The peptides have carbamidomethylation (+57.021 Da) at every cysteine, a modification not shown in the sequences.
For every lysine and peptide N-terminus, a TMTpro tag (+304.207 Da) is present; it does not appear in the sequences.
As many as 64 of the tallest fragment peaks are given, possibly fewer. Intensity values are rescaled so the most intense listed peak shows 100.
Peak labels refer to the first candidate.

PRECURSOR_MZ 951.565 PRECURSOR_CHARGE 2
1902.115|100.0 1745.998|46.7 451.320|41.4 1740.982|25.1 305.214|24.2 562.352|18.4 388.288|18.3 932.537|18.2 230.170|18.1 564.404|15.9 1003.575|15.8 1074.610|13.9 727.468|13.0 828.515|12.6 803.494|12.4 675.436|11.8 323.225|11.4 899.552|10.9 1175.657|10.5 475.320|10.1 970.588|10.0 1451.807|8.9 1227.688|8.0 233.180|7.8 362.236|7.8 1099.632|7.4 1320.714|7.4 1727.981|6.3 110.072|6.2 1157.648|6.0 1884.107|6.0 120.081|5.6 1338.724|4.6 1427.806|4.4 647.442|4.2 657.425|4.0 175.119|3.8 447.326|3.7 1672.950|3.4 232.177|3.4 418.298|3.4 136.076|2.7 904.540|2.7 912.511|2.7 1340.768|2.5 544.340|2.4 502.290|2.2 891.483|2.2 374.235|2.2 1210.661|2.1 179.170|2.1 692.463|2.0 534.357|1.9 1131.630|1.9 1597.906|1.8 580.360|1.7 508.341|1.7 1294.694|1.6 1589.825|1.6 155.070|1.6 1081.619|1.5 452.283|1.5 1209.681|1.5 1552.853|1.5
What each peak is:
| m/z | ion |
|---|---|
| 451.320 | y1 |
| 564.404 | y2 |
| 727.468 | y3 |
| 828.515 | y4 |
| 899.552 | y5 |
| 970.588 | y6 |
| 1099.632 | y7 |
| 1227.688 | y8 |
| 1340.768 | y9 |
| 1427.806 | y10 |
| 362.236 | b1 |
| 475.320 | b2 |
| 562.352 | b3 |
| 675.436 | b4 |
| 803.494 | b5 |
| 932.537 | b6 |
| 1003.575 | b7 |
| 1074.610 | b8 |
| 1175.657 | b9 |
| 1338.724 | b10 |
| 1451.807 | b11 |
| 1081.619 | y7-H2O |
| 1209.681 | y8-H2O |
| 1210.661 | y8-NH3 |
| 544.340 | b3-H2O |
| 657.425 | b4-H2O |
| 1157.648 | b9-H2O |
| 1320.714 | b10-H2O |
| 447.326 | a2 |
| 534.357 | a3 |
| 647.442 | a4 |
| 904.540 | a6 |
| 1902.115 | precursor |
| 136.076 | imm. Y |
| 305.214 | cleaved tag |
Top hit: GLSIQEAATYLK [0.99]
PTMs: only the fixed ones; Calculated mass: 1901.1119 Da; Explained intensity: 69%; Backbone bonds with an ion: 11 of 11; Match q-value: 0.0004; From protein: Inner nuclear membrane protein Man1 (LEMD3, A0A9F2R5C8); Residues: 262-273; Organism: Python bivittatus; Neutral mass: 1901.115 Da

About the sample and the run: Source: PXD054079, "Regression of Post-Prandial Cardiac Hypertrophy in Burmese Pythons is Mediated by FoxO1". Species: Python bivittatus. Sample details: material: heart ventricle tissue; mixed: pooled feeding timepoints (TMT multiplex). Digestion: trypsin. Analysis was carried out on Q Exactive HF-X. The peak lists were processed by MaxQuant, which moves fragments of known charge to their 1+ m/z.